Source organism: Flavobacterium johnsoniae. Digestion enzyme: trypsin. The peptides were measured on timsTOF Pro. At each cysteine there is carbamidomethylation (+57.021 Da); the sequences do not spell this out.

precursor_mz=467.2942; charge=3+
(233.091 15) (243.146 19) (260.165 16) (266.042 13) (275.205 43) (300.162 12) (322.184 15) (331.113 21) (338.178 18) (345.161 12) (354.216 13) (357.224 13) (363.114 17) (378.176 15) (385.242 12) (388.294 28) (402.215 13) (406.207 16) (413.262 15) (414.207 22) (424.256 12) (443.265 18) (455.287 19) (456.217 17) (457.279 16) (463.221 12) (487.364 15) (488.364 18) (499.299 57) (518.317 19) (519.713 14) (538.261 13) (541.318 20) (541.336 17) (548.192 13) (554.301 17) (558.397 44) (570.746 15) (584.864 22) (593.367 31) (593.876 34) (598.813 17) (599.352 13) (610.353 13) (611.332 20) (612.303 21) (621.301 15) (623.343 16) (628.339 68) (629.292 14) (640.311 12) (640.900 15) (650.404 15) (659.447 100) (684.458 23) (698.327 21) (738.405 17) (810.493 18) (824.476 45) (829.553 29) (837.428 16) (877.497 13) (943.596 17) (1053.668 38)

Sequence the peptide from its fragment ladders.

Precursor m/z 467.2942, charge 3+, neutral mass 1398.861 Da.

Here is the y series, read from the C-terminus and starting from water plus a proton (19.018):
y2 275.205: +256.187 = maybe K + K
y3 388.294: +113.089 = L/I
y4 487.364: +99.070 = V
y5 558.397: +71.033 = A
y6 659.447: +101.050 = T
y8 829.553: +170.106 = possibly A + V, or G + L/I
y9 943.596: +114.043 = N
Last y ion to MH+: 456.27 = a gap (residues unknown)

b series, N-terminal residue first, counted from a proton (1.007):
b ion 457.279: +456.272 = a gap (residues unknown)
b ion 628.339: +171.060 = possibly G + N

Across the two ladders, b 628.339 to the complement of y 829.553: 57.02 = G
Across the two ladders, b 628.339 to the complement of y 659.447: 113.09 = L/I

Putting the steps together: {456.272}NGLTAVL{256.187}. This is not a full sequence. Any L could be I.

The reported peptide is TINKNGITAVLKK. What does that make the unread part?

The gap of 456.272 is TINK, calculated 456.270.
The gap of 256.187 is KK, calculated 256.190.
Peptide mass: 1398.856 Da (calculated).

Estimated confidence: firm, 99%
Fragment annotation: y2 275.205 | y3 388.294 | int. NKNG 414.207 | b4 457.279 | y4 487.364 | b5-NH3 554.301 | y5 558.397 | y11-NH3++ 584.864 | y11++ 593.367 | b6 628.339 | y12-H2O++ 640.900 | y6 659.447 | b8-H2O 824.476 | y8 829.553 | y9 943.596 | y10-H2O 1053.668